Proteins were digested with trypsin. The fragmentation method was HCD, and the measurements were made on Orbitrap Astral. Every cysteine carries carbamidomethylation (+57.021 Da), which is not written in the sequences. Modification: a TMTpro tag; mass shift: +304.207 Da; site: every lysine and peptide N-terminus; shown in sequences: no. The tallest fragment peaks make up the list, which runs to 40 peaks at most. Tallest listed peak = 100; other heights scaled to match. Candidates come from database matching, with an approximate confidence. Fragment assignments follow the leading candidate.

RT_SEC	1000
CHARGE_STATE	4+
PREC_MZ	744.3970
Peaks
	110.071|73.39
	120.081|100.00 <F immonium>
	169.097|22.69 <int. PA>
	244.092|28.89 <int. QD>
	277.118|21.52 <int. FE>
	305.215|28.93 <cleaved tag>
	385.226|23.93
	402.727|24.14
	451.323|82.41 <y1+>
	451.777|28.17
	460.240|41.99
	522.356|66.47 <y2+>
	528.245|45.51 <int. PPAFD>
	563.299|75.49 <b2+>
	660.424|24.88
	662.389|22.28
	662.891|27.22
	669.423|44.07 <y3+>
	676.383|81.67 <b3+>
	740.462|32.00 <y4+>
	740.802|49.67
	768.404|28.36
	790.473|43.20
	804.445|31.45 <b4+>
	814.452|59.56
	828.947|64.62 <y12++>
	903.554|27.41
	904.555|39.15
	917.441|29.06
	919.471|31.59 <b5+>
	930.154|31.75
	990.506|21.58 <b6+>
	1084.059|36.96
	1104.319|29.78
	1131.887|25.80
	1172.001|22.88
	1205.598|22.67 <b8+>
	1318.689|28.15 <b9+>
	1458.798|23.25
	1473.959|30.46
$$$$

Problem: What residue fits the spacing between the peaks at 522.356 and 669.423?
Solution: For a gap of 147.067, the match is phenylalanine (F), with residue mass 147.068.

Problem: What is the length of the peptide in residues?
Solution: 21 residues in total.

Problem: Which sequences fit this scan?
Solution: EEIQDASQLPPAFDLFEAFAK
Confidence: confident, 99%

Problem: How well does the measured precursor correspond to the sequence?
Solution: Calculated m/z 744.3978 implies an error of -1.1 ppm.

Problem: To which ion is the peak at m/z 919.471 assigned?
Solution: Identity of m/z 919.471: b5+ - the first 5 residues (EEIQD), charge 1+.

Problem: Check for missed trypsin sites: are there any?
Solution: The peptide contains none.